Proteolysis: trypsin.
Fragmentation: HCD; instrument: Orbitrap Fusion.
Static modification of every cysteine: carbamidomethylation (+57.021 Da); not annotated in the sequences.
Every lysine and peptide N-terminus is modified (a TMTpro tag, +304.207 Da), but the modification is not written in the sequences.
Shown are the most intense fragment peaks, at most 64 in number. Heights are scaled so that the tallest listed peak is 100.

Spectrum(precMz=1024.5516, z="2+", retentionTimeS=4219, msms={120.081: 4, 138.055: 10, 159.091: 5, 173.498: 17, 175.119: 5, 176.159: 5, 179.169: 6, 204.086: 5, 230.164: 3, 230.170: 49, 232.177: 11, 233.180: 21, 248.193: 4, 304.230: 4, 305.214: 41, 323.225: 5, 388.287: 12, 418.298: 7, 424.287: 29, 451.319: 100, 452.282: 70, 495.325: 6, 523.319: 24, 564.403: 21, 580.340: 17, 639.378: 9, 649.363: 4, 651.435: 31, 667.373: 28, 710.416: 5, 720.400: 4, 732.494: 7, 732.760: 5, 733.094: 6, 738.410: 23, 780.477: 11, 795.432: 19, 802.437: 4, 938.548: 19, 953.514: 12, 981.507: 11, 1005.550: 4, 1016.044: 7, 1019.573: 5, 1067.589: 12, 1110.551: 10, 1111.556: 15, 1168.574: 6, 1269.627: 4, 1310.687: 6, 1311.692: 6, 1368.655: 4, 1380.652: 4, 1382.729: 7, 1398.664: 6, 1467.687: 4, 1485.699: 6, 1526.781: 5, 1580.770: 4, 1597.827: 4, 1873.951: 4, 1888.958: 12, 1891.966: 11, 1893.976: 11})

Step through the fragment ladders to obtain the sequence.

The precursor sits at m/z 1024.5516 with charge 2+, so the neutral mass is 2047.089 Da.

y series, read from the C-terminus, beginning at water plus a proton (19.018):
y1 451.319: +432.301 = K(+304.21)
y2 564.403: +113.084 = L/I
y3 651.435: +87.032 = S
y4 780.477: +129.042 = E
y6 938.548: +158.071 = a gap that could be A + S, or G + T
y7 1067.589: +129.041 = E
y9 1310.687: +243.098 = a gap that could be D + Q, or E + N, or G + W
From the last y ion to the intact peptide (MH+): 737.41 = an unread stretch

b ladder from the N-terminus, baseline proton = 1.007:
b1 452.282: +451.275 = F with the terminal +304.21
b2 523.319: +71.037 = A
b3 580.340: +57.021 = G
b4 667.373: +87.033 = S
b5 738.410: +71.037 = A
b6 795.432: +57.022 = G
b7 981.507: +186.075 = W
b8 1110.551: +129.044 = E

What the steps support is FAGSAGWE<158.071>ESLK; they leave the rest open. I and L are not distinguished.

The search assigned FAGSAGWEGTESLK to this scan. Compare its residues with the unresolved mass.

- GT: calculated 158.069, observed 158.071
Calculated mass 2047.087 Da; observed 2047.089 Da.

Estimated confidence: 99%
Peaks accounted for: [(451.32, "y1"), (452.28, "b1"), (305.21, "cleaved tag"), (651.44, "y3"), (424.29, "a1"), (667.37, "b4"), (523.32, "b2"), (738.41, "b5"), (564.40, "y2"), (795.43, "b6"), (938.55, "y6"), (580.34, "b3"), (953.51, "a7"), (1067.59, "y7"), (780.48, "y4"), (981.51, "b7"), (1110.55, "b8"), (639.38, "a4"), (1016.04, "parent-NH3++"), (495.33, "a2"), (1311.69, "y9 isotope"), (1310.69, "y9"), (159.09, "imm. W"), (710.42, "a5"), (720.40, "b5-H2O"), (120.08, "imm. F"), (649.36, "b4-H2O")]